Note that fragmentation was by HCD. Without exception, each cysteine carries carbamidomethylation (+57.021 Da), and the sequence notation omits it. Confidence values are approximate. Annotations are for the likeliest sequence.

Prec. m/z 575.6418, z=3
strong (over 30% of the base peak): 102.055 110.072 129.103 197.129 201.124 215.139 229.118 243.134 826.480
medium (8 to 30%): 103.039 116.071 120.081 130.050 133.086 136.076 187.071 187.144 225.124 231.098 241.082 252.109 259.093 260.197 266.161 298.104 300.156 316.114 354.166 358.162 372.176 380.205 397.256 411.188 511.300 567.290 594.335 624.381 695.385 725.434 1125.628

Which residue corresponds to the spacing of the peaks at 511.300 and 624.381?
The spacing of 113.081 matches leucine or isoleucine (L/I), whose residue mass is 113.084.

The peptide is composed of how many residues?
15 residues.

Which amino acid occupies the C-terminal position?
L/I, leucine or isoleucine.

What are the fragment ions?
102.055: E immonium; 110.072: H immonium; 201.124: a2; 229.118: b2; 260.197: y2; 298.104: EGE-H2O internal; 300.156: LEG internal; 316.114: EGE internal; 354.166: EEL-H2O internal; 358.162: b3; 372.176: EEL internal; 380.205: NHK internal; 397.256: y3; 511.300: y4; 624.381: y5; 725.434: y6; 826.480: y7; 1125.628: y10

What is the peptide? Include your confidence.
VEELEGEITTLNHKL
How sure: 99%
Also possible: none found

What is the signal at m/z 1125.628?
The ion at m/z 1125.628 is y10, corresponding to the last 10 residues (GEITTLNHKL), charge 1+.